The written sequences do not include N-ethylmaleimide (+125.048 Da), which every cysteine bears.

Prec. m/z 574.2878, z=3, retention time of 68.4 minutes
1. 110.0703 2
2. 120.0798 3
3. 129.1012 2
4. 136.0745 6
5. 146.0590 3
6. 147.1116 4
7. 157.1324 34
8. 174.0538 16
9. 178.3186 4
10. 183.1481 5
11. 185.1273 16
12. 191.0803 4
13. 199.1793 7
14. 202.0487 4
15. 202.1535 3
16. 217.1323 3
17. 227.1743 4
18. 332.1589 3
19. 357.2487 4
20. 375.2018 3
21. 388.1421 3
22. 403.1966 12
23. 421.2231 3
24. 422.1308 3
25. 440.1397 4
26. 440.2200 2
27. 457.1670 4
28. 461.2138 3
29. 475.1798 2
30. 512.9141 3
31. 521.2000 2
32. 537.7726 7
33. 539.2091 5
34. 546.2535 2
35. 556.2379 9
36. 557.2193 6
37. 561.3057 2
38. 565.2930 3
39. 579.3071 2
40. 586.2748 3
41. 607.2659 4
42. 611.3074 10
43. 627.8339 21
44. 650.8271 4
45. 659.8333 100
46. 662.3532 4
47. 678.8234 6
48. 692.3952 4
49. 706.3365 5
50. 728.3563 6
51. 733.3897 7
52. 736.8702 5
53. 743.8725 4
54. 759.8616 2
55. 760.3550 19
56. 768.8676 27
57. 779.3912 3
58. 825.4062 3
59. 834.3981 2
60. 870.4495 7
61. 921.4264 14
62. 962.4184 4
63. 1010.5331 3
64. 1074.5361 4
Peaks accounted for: y1 +K (147.11); y3 +PI (357.25); y5 +GM[+15.9949] (561.31); y6 +T (662.35); y7 +A (733.39); y8 +H (870.45); y10 +GF (1074.54); y10(2+) (537.77); y11(2+) +F (611.31); y12(2+) +P (659.83); y13(2+) +W[+31.9898] (768.87); y13(3+) (512.91); y14(2+) +L (825.41); b2 +AL (185.13); b3 +W[+31.9898] (403.20); y1-H2O (129.10); y10-CH4SO (1010.53); y11-CH4SO(2+) (579.31); y12-CH4SO(2+) (627.83); y12-H2O(2+) (650.83); y13-CH4SO(2+) (736.87); y13-H2O(2+) (759.86); y13-NH3(2+) (760.36); a2 (157.13); a3 (375.20); int(LW[+31.9898]) (332.16); int(PFGFH) (586.27); imm H (110.07); imm F (120.08)
Best match: ALW[+31.9898]PFGFHATGM[+15.9949]PIK (0.90)
PTMs: dioxidation on W3 and oxidation on M12; Elemental formula: C82H117N19O20S; Calculated monoisotopic mass: 1719.8443 Da; Precursor mass error: -1.6 ppm; Cleavages seen: 11 of 14; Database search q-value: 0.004; Order not shown by the fragments: G6-F7, G11-M12, P13-I14

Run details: The study's record names Yarrowia lipolytica and Rhodotorula toruloides. Experimental condition: strain: IFO0880; material: cells; method: label-free data-dependent acquisition, Orbitrap Fusion Lumos. Protease used: trypsin. Fragmented by HCD.